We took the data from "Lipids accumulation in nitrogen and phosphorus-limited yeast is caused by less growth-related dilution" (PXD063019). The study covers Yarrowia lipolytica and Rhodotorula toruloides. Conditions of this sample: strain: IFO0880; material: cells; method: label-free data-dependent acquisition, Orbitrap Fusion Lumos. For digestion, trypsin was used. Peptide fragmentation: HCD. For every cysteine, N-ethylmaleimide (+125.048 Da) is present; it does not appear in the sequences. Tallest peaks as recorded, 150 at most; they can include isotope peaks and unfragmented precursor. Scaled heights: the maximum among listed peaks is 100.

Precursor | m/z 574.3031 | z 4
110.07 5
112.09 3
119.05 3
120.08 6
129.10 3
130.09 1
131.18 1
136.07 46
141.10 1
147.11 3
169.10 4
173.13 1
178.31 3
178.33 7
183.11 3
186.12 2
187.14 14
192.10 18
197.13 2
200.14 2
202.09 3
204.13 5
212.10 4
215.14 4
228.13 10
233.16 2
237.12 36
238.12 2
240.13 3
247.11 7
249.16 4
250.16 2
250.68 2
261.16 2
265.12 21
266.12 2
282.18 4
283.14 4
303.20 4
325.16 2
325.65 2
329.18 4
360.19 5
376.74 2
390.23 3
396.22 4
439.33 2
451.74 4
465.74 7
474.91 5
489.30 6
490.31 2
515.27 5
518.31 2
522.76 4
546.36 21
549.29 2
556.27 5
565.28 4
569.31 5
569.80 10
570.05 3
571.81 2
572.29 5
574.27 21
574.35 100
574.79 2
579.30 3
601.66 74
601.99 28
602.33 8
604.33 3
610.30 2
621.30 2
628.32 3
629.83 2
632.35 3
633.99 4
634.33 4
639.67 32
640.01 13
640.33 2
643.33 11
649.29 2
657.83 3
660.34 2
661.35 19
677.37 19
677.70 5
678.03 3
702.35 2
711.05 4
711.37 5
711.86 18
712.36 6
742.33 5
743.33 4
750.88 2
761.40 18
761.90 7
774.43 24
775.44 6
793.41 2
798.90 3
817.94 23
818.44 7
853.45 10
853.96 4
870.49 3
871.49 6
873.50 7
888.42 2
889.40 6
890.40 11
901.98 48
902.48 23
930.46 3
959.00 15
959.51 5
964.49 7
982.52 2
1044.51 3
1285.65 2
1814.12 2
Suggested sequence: YTINPAIVHGMSHVIGDVSVGK
Confidence in the match: confident, 99%
Chemical formula: C102H164N28O30S
Theoretical neutral mass: 2293.1889 Da
Share of listed intensity explained: 66%
Measured neutral mass: 2293.183 Da
Stretches of unproven order: G10-H13
Interpreted peaks: Imm-H (110.07), y(1)-H2O (129.10), y(1)-NH3 (130.09), Imm-Y (136.07), PA-CO internal (141.10), y(1) (147.11), PA internal (169.10), y(2)-H2O (186.12), TI-CO internal (187.14), TI-H2O internal (197.13), IN-CO internal (200.14), y(2) (204.13), NP internal (212.10), TI internal (215.14), IN internal (228.13), a(2) (237.12), a(2) 13C (238.12), b(2)-H2O (247.11), b(2) (265.12), PAI internal (282.18), NPA internal (283.14), y(3) (303.20), TIN internal (329.18), b(3)-H2O (360.19), y(4) (390.23), INPA internal (396.22), y(14)+++ (474.91), y(5) (489.30), PAIVH internal (518.31), y(17)+++ (569.31), p-H2O++++ (569.80), p-NH3++++ (570.05), y(18)+++ (601.66), y(18)+++ 13C (601.99), y(18)+++ 13C2 (602.33), y(6) (604.33), y(19)+++ (639.67), y(19)+++ 13C (640.01), y(13)++ (643.33), b(6) (660.34), y(7) (661.35), y(20)+++ (677.37), y(20)+++ 13C (677.70), y(20)+++ 13C2 (678.03), b(13)-H2O++ (702.35), y(21)+++ (711.05), y(14)++ (711.86), y(14)++ 13C (712.36), y(15)++ (761.40), y(15)++ 13C (761.90), y(8) (774.43), y(8) 13C (775.44), y(16)++ (817.94), y(16)++ 13C (818.44), y(17)++ (853.45), y(17)++ 13C (853.96), y(9) (873.50), y(18)++ (901.98), y(18)++ 13C (902.48), y(19)++ (959.00), y(19)++ 13C (959.51), y(13) (1285.65)